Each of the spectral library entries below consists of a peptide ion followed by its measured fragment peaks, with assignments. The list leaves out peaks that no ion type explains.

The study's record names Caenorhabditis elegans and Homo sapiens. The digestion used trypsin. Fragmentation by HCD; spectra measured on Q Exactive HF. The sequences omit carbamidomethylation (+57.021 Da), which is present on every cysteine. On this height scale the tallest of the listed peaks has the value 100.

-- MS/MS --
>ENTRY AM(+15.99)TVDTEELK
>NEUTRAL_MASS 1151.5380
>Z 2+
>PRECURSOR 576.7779
|Ion m/z|I(rel)|ion|
|---:|---:|---:|
|934.476|31|y8|
|833.420|14|y7|
|734.359|24|y6|
|260.197|20|y2|
|219.080|27|b2|
|155.081|15|b2-CH4SO|
|147.113|92|y1|
|130.087|51|y1-NH3|
|129.103|89|y1-H2O|
|102.056|22|imm E|
|86.097|100|imm L/I|
|84.081|60|imm K-NH3|
|84.045|27|imm E-H2O|
Confidence in the match: confident

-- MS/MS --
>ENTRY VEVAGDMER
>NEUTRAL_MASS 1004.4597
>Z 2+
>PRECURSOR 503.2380
|Ion m/z|I(rel)|ion|
|---:|---:|---:|
|777.358|40|y7|
|678.289|37|y6|
|607.249|21|y5|
|435.204|24|y3|
|229.119|93|b2|
|201.124|100|a2|
|175.119|42|y1|
|102.055|44|imm E|
|84.045|28|imm E-H2O|
|72.082|99|imm V|
Confidence in the match: confident

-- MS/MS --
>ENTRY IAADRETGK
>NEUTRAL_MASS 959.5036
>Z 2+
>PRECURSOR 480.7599
|Ion m/z|I(rel)|ion|
|---:|---:|---:|
|847.429|34|y8|
|829.416|4|y8-H2O|
|814.409|3|b8|
|776.392|28|y7|
|705.355|4|y6|
|590.330|4|y5|
|424.218|23|y8²⁺|
|388.698|6|y7²⁺|
|305.183|5|y3|
|209.105|3|y4-NH3²⁺|
|204.135|7|y2|
|185.129|22|b2|
|157.134|33|a2|
|147.113|23|y1|
|143.082|3|internal-AA|
|130.087|14|y1-NH3|
|129.103|20|y1-H2O|
|102.056|3|imm E|
|86.097|100|imm L/I|
|84.082|19|imm K-NH3|
|84.045|4|imm E-H2O|
|74.061|6|imm T|
Confidence in the match: confident

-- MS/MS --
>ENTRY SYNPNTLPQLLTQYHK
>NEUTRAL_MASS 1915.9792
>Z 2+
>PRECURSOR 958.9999
|Ion m/z|I(rel)|ion|
|---:|---:|---:|
|1552.830|12|y13|
|1240.695|10|y10|
|1127.625|100|y9|
|1109.611|11|y9-H2O|
|902.513|9|y7|
|789.428|12|y6|
|676.340|18|y5|
|426.238|15|internal-PNTL|
|313.151|36|internal-PNT|
|295.138|23|internal-PNT-H2O|
|251.103|18|b2|
|223.107|31|a2|
|147.113|31|y1|
|136.076|20|imm Y|
Confidence in the match: confident

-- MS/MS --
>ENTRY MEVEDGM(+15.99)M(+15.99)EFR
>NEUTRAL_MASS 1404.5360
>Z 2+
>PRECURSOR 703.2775
|Ion m/z|I(rel)|ion|
|---:|---:|---:|
|1145.464|8|y9|
|1081.462|19|y9-CH4SO|
|1046.393|13|y8|
|982.395|24|y8-CH4SO|
|917.351|12|y7|
|853.353|21|y7-CH4SO|
|802.324|11|y6|
|738.324|16|y6-CH4SO|
|451.232|4|y3|
|360.158|12|b3|
|322.187|12|y2|
|261.091|100|b2|
|233.096|64|a2|
|229.118|15|internal-EV|
|211.108|4|internal-EV-H2O|
|201.124|22|internal-EV-CO|
|175.119|17|y1|
|104.053|28|imm M|
|102.056|8|imm E|
Confidence in the match: confident